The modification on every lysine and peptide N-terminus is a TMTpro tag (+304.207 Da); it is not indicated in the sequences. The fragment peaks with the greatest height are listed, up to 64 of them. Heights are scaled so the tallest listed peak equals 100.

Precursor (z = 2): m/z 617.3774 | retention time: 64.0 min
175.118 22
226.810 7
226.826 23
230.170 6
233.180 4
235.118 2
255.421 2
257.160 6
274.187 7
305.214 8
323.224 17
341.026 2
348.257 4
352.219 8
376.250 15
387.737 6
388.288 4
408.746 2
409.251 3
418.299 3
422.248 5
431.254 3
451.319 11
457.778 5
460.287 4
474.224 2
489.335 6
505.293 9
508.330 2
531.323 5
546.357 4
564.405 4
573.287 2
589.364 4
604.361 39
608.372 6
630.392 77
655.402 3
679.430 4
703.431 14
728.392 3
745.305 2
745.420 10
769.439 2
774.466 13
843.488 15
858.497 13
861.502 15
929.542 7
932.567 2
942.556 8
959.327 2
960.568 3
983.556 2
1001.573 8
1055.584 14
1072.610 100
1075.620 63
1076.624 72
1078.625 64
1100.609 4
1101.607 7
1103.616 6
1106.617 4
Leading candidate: AIDVASVVR
Assignment confidence: 99%
Lower-ranked matches: n/a
Mods: only the fixed ones
Chemical formula: C48[13C]7H97N13[15N]2O16
Monoisotopic mass: 1232.7413 Da
Error: -0.9 ppm
Observed mass: 1232.740 Da
Residues the ladder does not order: none
Peaks accounted for: 175.118 y1, 274.187 y2, 460.287 y4, 531.323 y5, 630.392 y6, 745.420 y7, 858.497 y8, 376.250 b1, 489.335 b2, 604.361 b3, 703.431 b4, 774.466 b5, 861.502 b6, 960.568 b7, 257.160 y2-NH3, 728.392 y7-NH3, 843.488 b6-H2O, 942.556 b7-H2O, 348.257 a1, 932.567 a7, 608.372 precursor-H2O++, 305.214 whole tag

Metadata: The protease here was trypsin. Mass spectrometer: Orbitrap Fusion Lumos.